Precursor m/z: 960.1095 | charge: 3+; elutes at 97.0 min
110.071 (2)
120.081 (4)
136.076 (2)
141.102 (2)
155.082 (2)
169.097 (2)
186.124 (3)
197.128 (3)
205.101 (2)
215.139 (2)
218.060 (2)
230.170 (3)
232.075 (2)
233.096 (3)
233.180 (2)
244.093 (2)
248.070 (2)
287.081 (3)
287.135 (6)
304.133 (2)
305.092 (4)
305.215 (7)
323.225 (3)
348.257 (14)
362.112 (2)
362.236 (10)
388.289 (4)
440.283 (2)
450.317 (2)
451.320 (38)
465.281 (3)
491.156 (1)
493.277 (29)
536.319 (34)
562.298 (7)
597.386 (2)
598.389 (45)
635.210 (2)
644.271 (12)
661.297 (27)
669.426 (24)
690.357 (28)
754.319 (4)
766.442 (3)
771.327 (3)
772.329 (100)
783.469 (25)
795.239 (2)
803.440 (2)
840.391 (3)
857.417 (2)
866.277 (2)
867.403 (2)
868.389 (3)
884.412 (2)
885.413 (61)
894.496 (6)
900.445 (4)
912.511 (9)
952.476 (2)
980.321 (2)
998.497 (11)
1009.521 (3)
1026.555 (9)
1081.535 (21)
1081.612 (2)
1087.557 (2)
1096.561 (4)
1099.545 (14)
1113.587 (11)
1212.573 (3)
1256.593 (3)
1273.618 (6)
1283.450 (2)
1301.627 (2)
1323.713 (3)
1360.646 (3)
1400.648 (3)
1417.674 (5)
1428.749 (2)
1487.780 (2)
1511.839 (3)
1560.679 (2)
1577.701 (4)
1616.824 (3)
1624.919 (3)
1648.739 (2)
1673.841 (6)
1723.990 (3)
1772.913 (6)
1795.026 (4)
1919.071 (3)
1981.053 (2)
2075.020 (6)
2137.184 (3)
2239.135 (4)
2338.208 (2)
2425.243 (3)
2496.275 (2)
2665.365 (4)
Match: [+304.2071]-GMC[+47.9847]QLITMAC[+57.0215]GSC[+57.0215]SNENAFK[+304.2071], good
Mods: a TMTpro tag on the N-terminus, trioxidation on C3, carbamidomethylation on C10, carbamidomethylation on C13 and a TMTpro tag on K20
Molecular formula: C104[13C]14H194N28[15N]4O40S5
Error: -0.6 ppm
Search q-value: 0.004
Observed mass: 2877.307 Da
Fragment ions:
120.081	F immonium
197.128	internal IT-H2O
205.101	internal TM-CO
215.139	internal IT
218.060	internal C[+57.0215]G
232.075	internal AC[+57.0215]
233.096	internal TM
244.093	internal NE
248.070	internal SC[+57.0215]
287.081	internal C[+57.0215]GS-H2O
304.133	internal TMA
305.092	internal C[+57.0215]GS
305.215	tag ion
362.112	internal C[+57.0215]SN
362.236	b1
451.320	y1
465.281	a2
491.156	internal C[+57.0215]SNE
493.277	b2
598.389	y2
644.271	b3
669.426	y3
754.319	b4-H2O
766.442	y4-NH3
772.329	b4
783.469	y4
857.417	a5
867.403	b5-H2O
868.389	b5-NH3
885.413	b5
894.496	y5-H2O
912.511	y5
998.497	b6
1009.521	y6-NH3
1026.555	y6
1081.535	b7-H2O
1096.561	y7-NH3
1099.545	b7
1113.587	y7
1212.573	b8-H2O
1256.593	y8-NH3
1273.618	y8
1301.627	b9
1360.646	y9
1400.648	y10-NH3
1417.674	y10
1560.679	y11-NH3
1577.701	y11
1648.739	y12

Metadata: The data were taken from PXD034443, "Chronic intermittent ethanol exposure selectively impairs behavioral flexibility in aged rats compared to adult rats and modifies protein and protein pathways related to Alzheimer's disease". The sample comes from Rattus norvegicus. Recorded for this sample: material: hippocampus; time: aged (70 weeks old at start); tmt mix: ethanol gavage and water gavage rats; fraction: 8. Protein digestion was performed with trypsin. Instrument for these spectra: Q Exactive HF.